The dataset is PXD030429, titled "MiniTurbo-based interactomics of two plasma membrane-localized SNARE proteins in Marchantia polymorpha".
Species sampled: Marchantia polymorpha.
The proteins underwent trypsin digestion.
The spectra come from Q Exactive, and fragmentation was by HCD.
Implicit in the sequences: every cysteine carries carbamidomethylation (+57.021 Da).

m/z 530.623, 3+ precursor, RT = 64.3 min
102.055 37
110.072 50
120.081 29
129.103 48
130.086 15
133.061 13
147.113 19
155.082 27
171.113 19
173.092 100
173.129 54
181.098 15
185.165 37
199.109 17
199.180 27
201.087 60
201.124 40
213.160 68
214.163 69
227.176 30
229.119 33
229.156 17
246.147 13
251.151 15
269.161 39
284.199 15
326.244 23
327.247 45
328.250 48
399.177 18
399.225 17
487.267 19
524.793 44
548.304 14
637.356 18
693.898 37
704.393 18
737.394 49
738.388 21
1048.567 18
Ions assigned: 102.055 = imm E; 110.072 = imm H; 133.061 = y1; 173.092 = a2; 201.087 = b2; 229.119 = y2-NH3; 246.147 = y2; 524.793 = y9++; 737.394 = y6
Candidates:
#1 AEEVLPTIPKEHLN [strong]
Share of listed intensity explained: 31% | Backbone bonds with an ion: 5 of 13 | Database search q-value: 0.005 | Cleavage: one end was not made by the enzyme | Stretches of unproven order: A1-E2, E3-L5, P6-I8, P9-H12